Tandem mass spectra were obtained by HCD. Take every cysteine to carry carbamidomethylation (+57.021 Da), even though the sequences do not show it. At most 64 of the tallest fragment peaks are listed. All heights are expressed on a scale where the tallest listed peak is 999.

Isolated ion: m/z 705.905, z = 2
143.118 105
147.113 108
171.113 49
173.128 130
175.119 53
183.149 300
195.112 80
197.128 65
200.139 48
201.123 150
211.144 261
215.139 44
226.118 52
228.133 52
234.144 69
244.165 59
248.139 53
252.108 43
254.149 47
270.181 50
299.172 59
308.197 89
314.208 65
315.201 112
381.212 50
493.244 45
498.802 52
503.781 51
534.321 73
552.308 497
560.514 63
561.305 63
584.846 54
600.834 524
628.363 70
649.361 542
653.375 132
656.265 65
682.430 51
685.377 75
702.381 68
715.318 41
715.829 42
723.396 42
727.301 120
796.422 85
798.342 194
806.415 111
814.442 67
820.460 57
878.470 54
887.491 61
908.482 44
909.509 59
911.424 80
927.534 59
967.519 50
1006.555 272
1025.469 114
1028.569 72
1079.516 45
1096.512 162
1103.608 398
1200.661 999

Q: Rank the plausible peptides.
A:
* LPPPPLTASGVFSK, confident

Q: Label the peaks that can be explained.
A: y12 = 1200.661; y13 2+ = 649.361; y12 2+ = 600.834; y11 2+ = 552.308; y11 = 1103.608; a2 = 183.149; y10 = 1006.555; b2 = 211.144; y1 = 147.113; b3 = 308.197; y8 = 796.422; internal PP = 195.112; y2 = 234.144; internal LT-H2O = 197.128; y9 = 909.509; y10 2+ = 503.781; y3 = 381.212; internal LT = 215.139